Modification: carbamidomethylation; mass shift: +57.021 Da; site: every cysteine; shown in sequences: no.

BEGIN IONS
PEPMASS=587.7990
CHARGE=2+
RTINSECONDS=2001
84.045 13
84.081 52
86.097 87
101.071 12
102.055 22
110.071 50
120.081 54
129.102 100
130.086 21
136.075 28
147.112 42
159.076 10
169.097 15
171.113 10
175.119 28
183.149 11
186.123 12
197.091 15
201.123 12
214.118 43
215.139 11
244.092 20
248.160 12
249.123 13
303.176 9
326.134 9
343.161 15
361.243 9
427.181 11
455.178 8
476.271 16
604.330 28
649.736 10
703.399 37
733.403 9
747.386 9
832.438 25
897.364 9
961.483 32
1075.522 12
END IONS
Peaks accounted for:
147.11,y_1
248.16,y_2
361.24,y_3
476.27,y_4
604.33,y_5
703.40,y_6
832.44,y_7
961.48,y_8
1075.52,y_9
214.12,b_2
343.16,b_3
129.10,y_1-H2O
130.09,y_1-NH3
197.09,b_2-NH3
326.13,b_3-NH3
455.18,b_4-NH3
186.12,a_2
215.14,internal-LT
244.09,internal-NE
84.05,E-H2O immonium
84.08,K-NH3 immonium
86.10,L/I immonium
101.07,Q immonium
102.06,E immonium
Best candidate: VNEEVQDLTK
Estimated probability: 99%
Competing matches: none found
Mods: none
Precursor error: -3.6 ppm
Cleavages seen: 9 of 9
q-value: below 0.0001
From protein: Tropomyosin-1 (100113505, A0A7M7TD49)
Location: 39-48
Residues the ladder does not order: none

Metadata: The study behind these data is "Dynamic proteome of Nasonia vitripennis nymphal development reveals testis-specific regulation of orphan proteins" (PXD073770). Species sampled: Nasonia vitripennis. Digested with trypsin. Data were collected on Q Exactive HF.